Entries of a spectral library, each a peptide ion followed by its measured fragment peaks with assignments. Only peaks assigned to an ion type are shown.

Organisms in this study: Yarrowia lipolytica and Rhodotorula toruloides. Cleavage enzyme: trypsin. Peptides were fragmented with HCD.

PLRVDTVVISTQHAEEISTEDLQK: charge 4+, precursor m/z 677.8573
110.070	73	imm(H)
129.101	48	y1-H2O
147.112	88	y1
173.128	58	int TV-CO
185.164	161	int VI-CO
201.122	44	int TV
213.161	56	int VI
258.145	57	y2-NH3
275.171	76	y2
291.172	88	b5^2
332.690	46	b6-H2O^2
341.696	127	b6^2
382.226	68	b7-H2O^2
388.255	73	y3
391.231	255	b7^2
440.766	200	b8^2
497.311	54	b9^2
503.280	95	y4
581.341	107	b5
632.324	110	y5
664.378	137	b6-H2O
682.387	420	b6
700.342	126	y12^2
733.372	226	y6
753.459	82	a7
759.420	54	b14^2
781.455	999	b7
806.379	46	y14-NH3^2
814.890	144	y14^2
820.402	491	y7
823.943	130	b15^2
849.400	102	y15-H2O^2
849.888	72	y15-NH3^2
852.532	79	a8
858.407	888	y15^2
880.522	768	b8
888.466	558	b16^2
905.944	77	y16-H2O^2
914.947	734	y16^2
945.007	143	b17^2
964.481	343	y17^2
1062.523	76	y9
1191.570	107	y10
1262.615	128	y11
Assignment confidence: 99%